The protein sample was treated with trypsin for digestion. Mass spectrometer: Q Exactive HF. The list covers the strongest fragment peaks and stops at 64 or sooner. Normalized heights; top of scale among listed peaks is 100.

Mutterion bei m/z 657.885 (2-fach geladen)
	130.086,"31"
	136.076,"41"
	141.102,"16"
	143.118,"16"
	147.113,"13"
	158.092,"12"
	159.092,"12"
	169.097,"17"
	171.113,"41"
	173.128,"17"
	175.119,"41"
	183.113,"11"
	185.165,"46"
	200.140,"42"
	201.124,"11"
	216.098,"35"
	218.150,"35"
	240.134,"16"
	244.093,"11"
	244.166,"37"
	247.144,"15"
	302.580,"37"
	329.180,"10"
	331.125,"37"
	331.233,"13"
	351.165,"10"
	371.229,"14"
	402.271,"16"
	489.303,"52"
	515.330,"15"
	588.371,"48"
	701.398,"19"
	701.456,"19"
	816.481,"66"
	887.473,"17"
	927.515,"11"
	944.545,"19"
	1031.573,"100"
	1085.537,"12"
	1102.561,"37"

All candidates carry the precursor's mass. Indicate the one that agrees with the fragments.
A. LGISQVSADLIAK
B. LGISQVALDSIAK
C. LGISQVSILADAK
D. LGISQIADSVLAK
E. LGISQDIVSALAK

Choice E (LGISQDIVSALAK).

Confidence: 99%
Fragment assignments:
y1-NH3+ 130.086
a2+ 143.118
y1+ 147.113
b2+ 171.113
y2-H2O+ 200.140
y2-NH3+ 201.124
internal SQ 216.098
y2+ 218.150
internal QD 244.093
internal ISQ 329.180
internal SQD 331.125
y3+ 331.233
b4+ 371.229
y4+ 402.271
y5+ 489.303
y6+ 588.371
y7+ 701.456
y8+ 816.481
y9-NH3+ 927.515
y9+ 944.545
y10+ 1031.573